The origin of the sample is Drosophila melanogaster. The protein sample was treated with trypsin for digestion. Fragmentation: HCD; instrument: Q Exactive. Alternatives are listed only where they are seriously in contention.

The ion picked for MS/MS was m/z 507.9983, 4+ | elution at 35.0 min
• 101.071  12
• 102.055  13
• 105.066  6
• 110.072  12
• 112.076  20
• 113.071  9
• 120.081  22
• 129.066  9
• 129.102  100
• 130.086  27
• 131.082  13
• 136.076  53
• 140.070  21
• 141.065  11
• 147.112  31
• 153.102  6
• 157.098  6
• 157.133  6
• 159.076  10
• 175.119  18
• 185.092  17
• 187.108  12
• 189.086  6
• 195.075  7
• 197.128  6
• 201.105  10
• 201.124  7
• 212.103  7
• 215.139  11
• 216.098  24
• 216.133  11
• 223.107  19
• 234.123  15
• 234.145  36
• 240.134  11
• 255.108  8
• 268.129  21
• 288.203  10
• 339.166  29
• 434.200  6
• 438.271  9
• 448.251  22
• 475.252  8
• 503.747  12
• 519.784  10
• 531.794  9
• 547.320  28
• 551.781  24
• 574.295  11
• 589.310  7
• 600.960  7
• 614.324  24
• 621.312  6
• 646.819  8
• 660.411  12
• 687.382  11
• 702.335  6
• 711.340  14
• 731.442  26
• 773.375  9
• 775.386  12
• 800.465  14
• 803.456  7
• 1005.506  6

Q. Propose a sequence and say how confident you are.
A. {"QTSYKEDDLDRETTISK": 0.99}

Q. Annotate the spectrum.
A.
101.071 → a1
102.055 → imm(E)
129.102 → y1-H2O
130.086 → y1-NH3
136.076 → imm(Y)
147.112 → y1
212.103 → b2-H2O
216.133 → y2-H2O
234.145 → y2
475.252 → y8^2+
503.747 → precursor-NH3^4+
531.794 → y9^2+
589.310 → y10^2+
646.819 → y11^2+
702.335 → y12-H2O^2+
711.340 → y12^2+
775.386 → y13^2+

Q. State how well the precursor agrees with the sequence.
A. Referenced to the computed m/z of 507.9985, the error is -0.3 ppm.

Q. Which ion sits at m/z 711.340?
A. At m/z 711.340 the ion is y12^2+, which denotes the last 12 residues (EDDLDRETTISK), charge 2+.

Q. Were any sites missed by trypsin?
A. Missed sites: 2, after K5 and R11.